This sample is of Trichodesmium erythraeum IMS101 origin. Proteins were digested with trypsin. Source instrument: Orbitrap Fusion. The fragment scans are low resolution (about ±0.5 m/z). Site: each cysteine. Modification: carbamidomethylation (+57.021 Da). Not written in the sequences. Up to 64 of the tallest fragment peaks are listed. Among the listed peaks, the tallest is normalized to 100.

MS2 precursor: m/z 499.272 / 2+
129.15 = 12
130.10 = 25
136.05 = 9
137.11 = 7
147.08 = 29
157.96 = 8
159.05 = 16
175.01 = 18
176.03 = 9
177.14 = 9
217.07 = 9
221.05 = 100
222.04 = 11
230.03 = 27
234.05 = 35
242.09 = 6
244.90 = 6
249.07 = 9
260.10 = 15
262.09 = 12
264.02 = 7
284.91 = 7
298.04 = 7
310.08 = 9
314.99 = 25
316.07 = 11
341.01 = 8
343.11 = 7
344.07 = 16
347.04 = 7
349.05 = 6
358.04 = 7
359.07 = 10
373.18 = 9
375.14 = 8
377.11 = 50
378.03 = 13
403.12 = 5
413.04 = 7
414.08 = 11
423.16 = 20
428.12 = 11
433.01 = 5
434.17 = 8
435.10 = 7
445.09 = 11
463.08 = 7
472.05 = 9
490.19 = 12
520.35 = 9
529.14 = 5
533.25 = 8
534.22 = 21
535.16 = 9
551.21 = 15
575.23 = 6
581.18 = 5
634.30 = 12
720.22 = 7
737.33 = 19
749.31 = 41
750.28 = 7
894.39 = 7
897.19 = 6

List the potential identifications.
TFDNFLLK
Estimated confidence: 99%

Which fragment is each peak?
y1-H2O 129.15, y1-NH3 130.10, y1 147.08, a2 221.05, y2-H2O 242.09, b2 249.07, y2 260.10, y3 373.18, y6++ 375.14, precursor-H2O++ 490.19, y4 520.35, y5 634.30, b6-H2O 720.22, y6 749.31, y6 isotope 750.28

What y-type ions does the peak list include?
y1, y2, y3, y4, y5 and y6.

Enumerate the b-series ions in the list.
b2.

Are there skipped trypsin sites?
No missed sites.